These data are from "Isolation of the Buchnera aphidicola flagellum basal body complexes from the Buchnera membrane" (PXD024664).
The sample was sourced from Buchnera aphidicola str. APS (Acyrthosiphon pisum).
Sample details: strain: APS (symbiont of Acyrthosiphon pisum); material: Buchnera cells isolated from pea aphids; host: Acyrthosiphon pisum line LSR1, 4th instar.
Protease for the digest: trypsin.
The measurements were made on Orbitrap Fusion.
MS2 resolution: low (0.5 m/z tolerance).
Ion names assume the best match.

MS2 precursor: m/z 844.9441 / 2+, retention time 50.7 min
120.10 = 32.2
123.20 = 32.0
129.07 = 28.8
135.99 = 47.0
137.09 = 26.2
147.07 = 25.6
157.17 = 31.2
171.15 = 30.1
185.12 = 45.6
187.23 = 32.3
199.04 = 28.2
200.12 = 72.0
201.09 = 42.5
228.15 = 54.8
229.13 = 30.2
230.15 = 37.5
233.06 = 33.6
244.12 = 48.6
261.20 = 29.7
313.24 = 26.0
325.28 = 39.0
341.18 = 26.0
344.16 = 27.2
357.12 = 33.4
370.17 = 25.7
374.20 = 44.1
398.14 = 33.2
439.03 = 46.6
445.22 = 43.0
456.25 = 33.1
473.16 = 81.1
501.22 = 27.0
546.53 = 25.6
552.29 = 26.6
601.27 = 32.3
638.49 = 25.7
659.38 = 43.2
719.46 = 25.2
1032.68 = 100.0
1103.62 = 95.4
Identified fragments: y1-H2O at 129.07, Y immonium at 135.99, y1 at 147.07, b2 at 230.15, y3 at 261.20, b3 at 344.16, y4 at 374.20, y5 at 445.22, b4 at 473.16, y11 2+ at 552.29, y7 at 659.38, y10 at 1032.68, y11 at 1103.62
Proposed sequence: DNNEIAPYIITALGGK, 0.99
Mods: none
Elemental formula: C75H121N19O25
Monoisotopic mass: 1687.8781 Da
Share of listed intensity explained: 40%
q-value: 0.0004
Measured neutral mass: 1687.874 Da